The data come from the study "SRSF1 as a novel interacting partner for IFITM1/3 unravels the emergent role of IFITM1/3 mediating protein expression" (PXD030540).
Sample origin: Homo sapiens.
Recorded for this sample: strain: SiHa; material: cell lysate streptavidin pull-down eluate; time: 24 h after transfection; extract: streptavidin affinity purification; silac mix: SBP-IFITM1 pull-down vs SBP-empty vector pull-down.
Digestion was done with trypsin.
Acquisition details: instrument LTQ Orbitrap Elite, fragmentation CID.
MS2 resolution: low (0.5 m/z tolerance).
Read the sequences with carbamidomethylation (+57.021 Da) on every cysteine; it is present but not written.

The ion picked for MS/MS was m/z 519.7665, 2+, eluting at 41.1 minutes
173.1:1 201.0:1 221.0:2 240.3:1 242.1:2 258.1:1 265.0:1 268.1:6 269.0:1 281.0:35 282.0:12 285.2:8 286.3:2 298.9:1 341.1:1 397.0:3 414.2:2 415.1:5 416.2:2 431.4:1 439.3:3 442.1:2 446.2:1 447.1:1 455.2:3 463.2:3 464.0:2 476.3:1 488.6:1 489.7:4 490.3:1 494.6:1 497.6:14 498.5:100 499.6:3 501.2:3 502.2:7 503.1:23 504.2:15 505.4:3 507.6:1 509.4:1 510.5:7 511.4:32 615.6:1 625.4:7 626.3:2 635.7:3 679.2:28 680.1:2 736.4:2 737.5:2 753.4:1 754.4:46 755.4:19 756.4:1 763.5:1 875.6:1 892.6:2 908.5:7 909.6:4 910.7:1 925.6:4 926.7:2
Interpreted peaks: {"439.3": "y3 +YEK", "625.4": "y4 +W", "754.4": "y5 +E", "925.6": "y6 +K[+43.0058]", "463.2": "y6(2+)", "285.2": "b2 +IK[+43.0058]", "414.2": "b3 +E", "908.5": "y6-NH3", "268.1": "b2-NH3", "626.3": "y4+i", "755.4": "y5+i", "909.6": "y6-NH3+i", "926.7": "y6+i"}
Top candidate: IK[+43.0058]EWYEK
Assignment confidence: 90%
Theoretical neutral mass: 1037.5182 Da; Intensity explained: 25%; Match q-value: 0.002; Source protein: Keratin, type I cytoskeletal 10 (KRT10, P13645); Residues: 178-184; Species: Homo sapiens; Residues the ladder does not order: Y5-K7